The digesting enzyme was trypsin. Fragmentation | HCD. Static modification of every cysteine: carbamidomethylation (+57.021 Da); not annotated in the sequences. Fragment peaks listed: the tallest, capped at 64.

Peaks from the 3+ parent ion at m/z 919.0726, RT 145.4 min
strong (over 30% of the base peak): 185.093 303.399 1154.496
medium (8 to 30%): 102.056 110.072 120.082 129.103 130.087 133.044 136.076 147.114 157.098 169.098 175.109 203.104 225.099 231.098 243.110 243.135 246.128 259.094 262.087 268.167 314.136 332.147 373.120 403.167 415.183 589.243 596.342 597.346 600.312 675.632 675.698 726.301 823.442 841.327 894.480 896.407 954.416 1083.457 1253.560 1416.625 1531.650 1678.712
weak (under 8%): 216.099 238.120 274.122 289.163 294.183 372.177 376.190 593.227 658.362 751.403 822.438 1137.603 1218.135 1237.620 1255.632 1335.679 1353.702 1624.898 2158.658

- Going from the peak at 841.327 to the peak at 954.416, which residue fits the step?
  For a gap of 113.089, the match is leucine or isoleucine (L/I), with residue mass 113.084.

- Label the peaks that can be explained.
  y2 +HS: 243.110
y5 +CVS: 589.243
y6 +H: 726.301
y7 +D: 841.327
y8 +L: 954.416
y9 +E: 1083.457
y10 +A: 1154.496
y11 +V: 1253.560
y12 +Y: 1416.625
y13 +D: 1531.650
y14 +F: 1678.712
y15^2+ +L: 896.407
b2 +TT: 203.104
b3 +E: 332.147
b5 +TC: 593.227
y2-18: 225.099
b2-18: 185.093
b3-18: 314.136
b4-18: 415.183
a2: 175.109
TE internal: 231.098
IE internal: 243.135
CI-28 internal: 246.128
EE internal: 259.094
TC internal: 262.087
CI internal: 274.122
IEE internal: 372.177
LFD internal: 376.190
CIE internal: 403.167
imm(E): 102.056
imm(H): 110.072
imm(F): 120.082
imm(C(cam)): 133.044
imm(Y): 136.076

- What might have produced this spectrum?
  1) TTETCIEELFDYVAELDHCVSHS [high]

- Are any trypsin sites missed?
  Zero missed sites.

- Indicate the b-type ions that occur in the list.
  b2, b3 and b5.

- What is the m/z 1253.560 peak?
  Identity of m/z 1253.560: y11 - the last 11 residues (VAELDHCVSHS), charge 1+.